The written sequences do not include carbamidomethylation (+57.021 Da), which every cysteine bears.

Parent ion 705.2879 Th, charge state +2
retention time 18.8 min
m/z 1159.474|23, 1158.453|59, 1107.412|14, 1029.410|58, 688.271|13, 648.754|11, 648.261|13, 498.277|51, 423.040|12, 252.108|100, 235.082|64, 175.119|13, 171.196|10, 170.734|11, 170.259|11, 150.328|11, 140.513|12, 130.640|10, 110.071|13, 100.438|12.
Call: NHEGDEDDSHVR
Probability: 0.90
PTMs: none
Molecular formula: C54H80N20O25
Monoisotopic mass: 1408.5603 Da
Matched intensity: 71%
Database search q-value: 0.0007
From protein: E3 ubiquitin-protein ligase CHIP (STUB1, Q9UNE7)
Protein positions: 183-194
Precursor neutral mass: 1408.561 Da
Order not fixed by the main ion series: G4-D8, S9-V11
Peak annotations:
- 175.119: y1
- 498.277: y4
- 1029.410: y9
- 1158.453: y10
- 648.261: y11²⁺
- 252.108: b2
- 235.082: b2-NH3
- 110.071: imm H

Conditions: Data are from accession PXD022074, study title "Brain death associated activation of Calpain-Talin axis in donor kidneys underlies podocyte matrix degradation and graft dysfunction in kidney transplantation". The sample comes from Homo sapiens. Sample details: run type: fraction series; material: kidney cortex biopsy, pooled; fraction: gel slice 16. Proteolysis: trypsin. Instrument | Q Exactive HF.